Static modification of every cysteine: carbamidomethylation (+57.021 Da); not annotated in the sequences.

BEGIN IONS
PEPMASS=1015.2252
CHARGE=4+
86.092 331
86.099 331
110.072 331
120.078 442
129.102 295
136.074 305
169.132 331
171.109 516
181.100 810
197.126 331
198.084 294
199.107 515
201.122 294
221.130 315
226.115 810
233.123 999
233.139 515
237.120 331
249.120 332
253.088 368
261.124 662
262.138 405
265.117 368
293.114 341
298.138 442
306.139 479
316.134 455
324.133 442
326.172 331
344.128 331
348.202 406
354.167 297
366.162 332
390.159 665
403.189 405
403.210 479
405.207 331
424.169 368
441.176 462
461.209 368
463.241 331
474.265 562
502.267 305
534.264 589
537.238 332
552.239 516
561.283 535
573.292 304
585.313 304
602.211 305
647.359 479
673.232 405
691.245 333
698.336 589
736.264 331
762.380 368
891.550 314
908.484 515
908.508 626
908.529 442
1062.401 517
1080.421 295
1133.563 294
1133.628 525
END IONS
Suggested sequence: M[Oxidation]IEACDENTIGVVPTFGVTYTGNYEFPQPLHDALDK
Est. probability: 60%
Neutral mass: 4056.872 Da
Fragment assignments: y2 at 262.14, y5 at 561.28, y6 at 698.34, y8 at 908.48, b2 at 261.12, b4 at 461.21, b6 at 736.26, y1-H2O at 129.10, b2-CH4SO at 197.13, b3-CH4SO at 326.17, b9-H2O at 1062.40, L/I immonium at 86.10, H immonium at 110.07, F immonium at 120.08, Y immonium at 136.07

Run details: Sample species: Escherichia coli. The sample: extract: phosphopeptide enrichment. The digest was prepared with trypsin. The data come from TripleTOF 5600.